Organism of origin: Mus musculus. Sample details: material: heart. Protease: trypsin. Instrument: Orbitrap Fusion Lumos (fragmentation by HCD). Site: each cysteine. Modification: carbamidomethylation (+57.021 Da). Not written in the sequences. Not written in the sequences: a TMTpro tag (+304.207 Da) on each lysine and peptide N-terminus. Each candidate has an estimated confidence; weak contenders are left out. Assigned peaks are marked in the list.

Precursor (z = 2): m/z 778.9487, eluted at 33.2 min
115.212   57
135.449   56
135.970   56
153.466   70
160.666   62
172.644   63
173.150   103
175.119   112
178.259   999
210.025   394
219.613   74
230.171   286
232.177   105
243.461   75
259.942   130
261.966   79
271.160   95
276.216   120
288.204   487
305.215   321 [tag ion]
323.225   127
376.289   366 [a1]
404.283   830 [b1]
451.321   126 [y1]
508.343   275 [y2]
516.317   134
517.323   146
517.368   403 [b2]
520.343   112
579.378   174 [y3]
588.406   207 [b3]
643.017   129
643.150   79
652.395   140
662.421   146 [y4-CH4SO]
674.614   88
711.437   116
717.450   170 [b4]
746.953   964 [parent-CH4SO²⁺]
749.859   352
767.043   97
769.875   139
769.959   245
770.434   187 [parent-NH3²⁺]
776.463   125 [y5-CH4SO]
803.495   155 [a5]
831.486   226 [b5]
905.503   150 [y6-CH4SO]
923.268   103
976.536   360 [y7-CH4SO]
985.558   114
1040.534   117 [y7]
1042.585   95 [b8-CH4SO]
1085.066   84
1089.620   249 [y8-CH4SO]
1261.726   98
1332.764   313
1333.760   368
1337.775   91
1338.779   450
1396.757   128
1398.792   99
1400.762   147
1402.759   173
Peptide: VIAENM(+15.99)AGK - strong, 90%
PTMs: oxidation on M6; Monoisotopic mass: 1555.8889 Da; Intensity explained: 43%; Bonds covered: 8 of 8; Protein match: Titin (Ttn, A2ASS6); Protein positions: 23122-23130; Species: Mus musculus; Measured neutral mass: 1555.883 Da; Order not fixed by the main ion series: none